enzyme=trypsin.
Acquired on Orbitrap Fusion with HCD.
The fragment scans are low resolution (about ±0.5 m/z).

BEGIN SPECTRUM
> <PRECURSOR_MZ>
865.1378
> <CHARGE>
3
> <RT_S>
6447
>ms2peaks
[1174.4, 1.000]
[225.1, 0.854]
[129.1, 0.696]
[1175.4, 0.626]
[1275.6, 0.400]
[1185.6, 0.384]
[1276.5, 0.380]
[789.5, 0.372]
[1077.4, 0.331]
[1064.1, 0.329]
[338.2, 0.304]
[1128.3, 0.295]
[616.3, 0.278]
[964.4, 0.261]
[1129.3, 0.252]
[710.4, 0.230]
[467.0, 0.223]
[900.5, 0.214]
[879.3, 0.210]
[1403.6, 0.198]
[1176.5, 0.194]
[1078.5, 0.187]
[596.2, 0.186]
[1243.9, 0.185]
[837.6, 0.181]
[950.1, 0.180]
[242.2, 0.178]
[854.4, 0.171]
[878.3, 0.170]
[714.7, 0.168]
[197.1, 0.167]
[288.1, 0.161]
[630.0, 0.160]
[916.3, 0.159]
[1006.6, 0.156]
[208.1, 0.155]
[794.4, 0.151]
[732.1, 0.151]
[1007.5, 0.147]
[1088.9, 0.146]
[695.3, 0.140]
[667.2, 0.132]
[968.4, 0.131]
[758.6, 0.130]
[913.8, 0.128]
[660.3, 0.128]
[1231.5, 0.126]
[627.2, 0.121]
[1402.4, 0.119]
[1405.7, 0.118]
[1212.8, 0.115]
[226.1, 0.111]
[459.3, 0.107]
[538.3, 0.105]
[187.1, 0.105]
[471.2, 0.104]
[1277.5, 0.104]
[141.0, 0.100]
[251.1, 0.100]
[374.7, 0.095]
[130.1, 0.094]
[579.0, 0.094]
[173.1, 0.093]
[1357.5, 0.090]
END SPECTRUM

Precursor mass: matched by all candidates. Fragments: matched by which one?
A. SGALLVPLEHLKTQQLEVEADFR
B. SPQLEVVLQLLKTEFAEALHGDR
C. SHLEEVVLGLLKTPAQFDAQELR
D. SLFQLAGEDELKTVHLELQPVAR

C; SHLEEVVLGLLKTPAQFDAQELR. How many b and y ions does each candidate match? 2 for A, 2 for B, 24 for C and 3 for D.

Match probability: 0.99
Fragment annotation:
ion	m/z
a2+	197.1
b2+	225.1
y2+	288.1
b3+	338.2
b4+	467.0
b5+	596.2
y5+	616.3
b12++ or b18+++	660.3
b6+	695.3
b13++	710.4
b7+ or b15++	794.4
y7+	878.3
y16++	900.5
y17++	950.1
b9+	964.4
y8+	1006.6
y19++	1064.1
y9+ or b10+	1077.4
b20++	1088.9
y10+	1174.4
y10+ iso1	1175.4
y21++	1185.6
y11+	1275.6
y11+ iso1	1276.5
y12+	1403.6